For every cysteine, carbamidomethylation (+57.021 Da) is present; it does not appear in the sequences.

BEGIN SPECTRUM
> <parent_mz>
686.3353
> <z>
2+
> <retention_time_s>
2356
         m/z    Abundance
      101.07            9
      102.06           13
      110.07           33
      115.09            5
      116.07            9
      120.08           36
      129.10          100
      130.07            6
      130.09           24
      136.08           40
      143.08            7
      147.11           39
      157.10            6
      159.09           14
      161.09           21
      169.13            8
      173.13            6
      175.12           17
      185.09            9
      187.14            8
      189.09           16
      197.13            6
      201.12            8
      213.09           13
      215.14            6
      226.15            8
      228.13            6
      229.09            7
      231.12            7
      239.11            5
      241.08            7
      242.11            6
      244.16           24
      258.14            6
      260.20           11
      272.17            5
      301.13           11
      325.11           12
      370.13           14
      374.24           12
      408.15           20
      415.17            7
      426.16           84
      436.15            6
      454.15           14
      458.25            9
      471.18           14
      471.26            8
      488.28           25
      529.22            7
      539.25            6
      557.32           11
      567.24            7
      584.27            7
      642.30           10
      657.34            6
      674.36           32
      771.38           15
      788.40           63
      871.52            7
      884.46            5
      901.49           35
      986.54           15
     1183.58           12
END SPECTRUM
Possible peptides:
#1 TSD(-18.01)ANINWNNLK (0.85)
#2 other (0.15)
Mods: dehydration on D3; Molecular formula: C59H90N18O20; Share of listed intensity explained: 50%; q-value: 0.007; Protein: Serotransferrin (TF, Q29443); Residues: 457-468; Protein's organism: Bos taurus
Identified fragments:
129.10	y1-H2O
130.09	y1-NH3
147.11	y1
159.09	imm. W
161.09	a2
189.09	b2
260.20	y2
370.13	internal SD(-18.01)AN
374.24	y3
415.17	internal NWN
454.15	b5-NH3
471.18	b5
471.26	y4-NH3
488.28	y4
529.22	internal NWNN
567.24	b6-NH3
584.27	b6
657.34	y5-NH3
674.36	y5
771.38	y6-NH3
788.40	y6
884.46	y7-NH3
901.49	y7
1183.58	y10

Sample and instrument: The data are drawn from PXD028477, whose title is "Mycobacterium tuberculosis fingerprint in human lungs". Species listed for the study: Homo sapiens and Mycobacterium tuberculosis H37Rv. Sample details: material: exhaled breath condensate; extract: total protein, trypsin digest. The protease used was trypsin. The mass spectrometer was Q Exactive HF-X.